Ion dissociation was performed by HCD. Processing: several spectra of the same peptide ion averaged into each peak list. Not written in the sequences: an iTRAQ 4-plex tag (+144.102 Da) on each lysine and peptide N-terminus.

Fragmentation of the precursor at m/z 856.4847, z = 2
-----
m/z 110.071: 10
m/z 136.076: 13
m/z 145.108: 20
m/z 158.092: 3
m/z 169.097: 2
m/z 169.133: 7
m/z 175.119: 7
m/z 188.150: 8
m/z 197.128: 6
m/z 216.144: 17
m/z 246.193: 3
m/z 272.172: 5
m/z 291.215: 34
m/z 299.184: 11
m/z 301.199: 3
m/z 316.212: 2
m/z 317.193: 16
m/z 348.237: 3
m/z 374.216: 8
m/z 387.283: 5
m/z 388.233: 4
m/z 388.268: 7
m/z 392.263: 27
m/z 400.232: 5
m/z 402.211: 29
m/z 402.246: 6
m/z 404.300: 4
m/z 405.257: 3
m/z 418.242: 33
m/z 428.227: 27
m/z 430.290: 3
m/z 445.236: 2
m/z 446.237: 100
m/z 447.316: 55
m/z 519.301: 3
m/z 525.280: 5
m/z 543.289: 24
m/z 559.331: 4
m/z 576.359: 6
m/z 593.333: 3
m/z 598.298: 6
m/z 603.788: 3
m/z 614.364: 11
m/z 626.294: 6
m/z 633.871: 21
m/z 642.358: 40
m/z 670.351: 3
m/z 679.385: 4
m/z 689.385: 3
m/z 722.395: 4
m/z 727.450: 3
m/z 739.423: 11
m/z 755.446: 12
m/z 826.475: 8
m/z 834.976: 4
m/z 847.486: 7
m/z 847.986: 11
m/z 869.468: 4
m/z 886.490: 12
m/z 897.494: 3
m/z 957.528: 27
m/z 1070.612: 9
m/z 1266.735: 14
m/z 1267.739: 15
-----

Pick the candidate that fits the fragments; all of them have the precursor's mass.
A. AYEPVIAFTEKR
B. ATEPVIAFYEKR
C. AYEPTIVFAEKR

Answer: B (ATEPVIAFYEKR). The b and y ion matches total 4 for A, 16 for B and 4 for C.

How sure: very strong, 99%
Ions assigned: imm. Y = 136.076; intact tag = 145.108; y1-NH3 = 158.092; int. PV-CO = 169.133; y1 = 175.119; a1 = 188.150; int. PV = 197.128; b1 = 216.144; b2-H2O = 299.184; b2 = 317.193; int. EK = 402.246; a3 = 418.242; b3-H2O = 428.227; y2-NH3 = 430.290; b3 = 446.237; y2 = 447.316; b4-H2O = 525.280; b4 = 543.289; y3-NH3 = 559.331; y3 = 576.359; a5 = 614.364; y9++ = 633.871; b5 = 642.358; y10-H2O++ = 689.385; y4-NH3 = 722.395; a6 = 727.450; y4 = 739.423; b6 = 755.446; b7 = 826.475; parent-H2O++ = 847.486; parent-H2O++ M+1 = 847.986; y5-NH3 = 869.468; y5 = 886.490; y6 = 957.528; y7 = 1070.612; y9 = 1266.735; y9 M+1 = 1267.739